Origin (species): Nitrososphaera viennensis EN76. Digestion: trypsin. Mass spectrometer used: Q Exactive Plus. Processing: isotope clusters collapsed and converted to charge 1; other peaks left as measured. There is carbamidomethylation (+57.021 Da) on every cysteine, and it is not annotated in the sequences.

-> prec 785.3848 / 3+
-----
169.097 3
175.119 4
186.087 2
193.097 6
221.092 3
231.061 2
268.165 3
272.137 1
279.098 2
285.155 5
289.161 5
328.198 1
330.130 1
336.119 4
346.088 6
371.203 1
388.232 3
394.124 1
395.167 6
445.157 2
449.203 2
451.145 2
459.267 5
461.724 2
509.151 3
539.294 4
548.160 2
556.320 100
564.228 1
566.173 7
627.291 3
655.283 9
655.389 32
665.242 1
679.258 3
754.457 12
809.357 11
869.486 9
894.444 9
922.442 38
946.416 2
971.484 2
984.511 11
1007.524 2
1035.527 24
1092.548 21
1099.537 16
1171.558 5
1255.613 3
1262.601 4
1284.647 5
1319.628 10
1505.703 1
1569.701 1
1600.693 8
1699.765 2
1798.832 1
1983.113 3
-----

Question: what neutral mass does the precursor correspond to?
2353.133 Da, where the mass equals 3 times (m/z − 1.00728).

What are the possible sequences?
AGEHPYPGIIGYDDDVVPAVNR
Confidence: 99%

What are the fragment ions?
ion	m/z
y1	175.119
y2	289.161
y3	388.232
y4	459.267
y5	556.320
y6	655.389
y6(2+)	328.198
y7	754.457
y8	869.486
y9	984.511
y10	1099.537
y11	1262.601
y12	1319.628
b4	395.167
b6	655.283
b8	809.357
b9	922.442
b9(2+)	461.724
b10	1035.527
b11	1092.548
b12	1255.613
b15	1600.693
b16	1699.765
b17	1798.832
y2-17	272.137
y3-17	371.203
y5-17	539.294
y18-18(2+)	971.484
a6	627.291
a9	894.444
a10	1007.524
PA internal	169.097
GY-28 internal	193.097
GY internal	221.092
DD internal	231.061
PGI internal	268.165
YD internal	279.098
AVN internal	285.155
DDV internal	330.130
GYD internal	336.119
DDD internal	346.088
YDD internal	394.124
DDDV internal	445.157
IGYD internal	449.203
GYDD internal	451.145
YDDD internal	509.151

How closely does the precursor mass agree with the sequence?
That is an error of -0.6 ppm, since the calculated m/z is 785.3852.

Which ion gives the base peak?
At m/z 556.320: y5, corresponding to the last 5 residues (PAVNR), charge 1+.

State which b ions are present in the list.
b4, b6, b8, b9, b10, b11, b12, b15, b16 and b17.

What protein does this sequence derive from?
Putative Mg-chelatase subunit (NVIE_008220, A0A060HIB4), residues 74 to 95.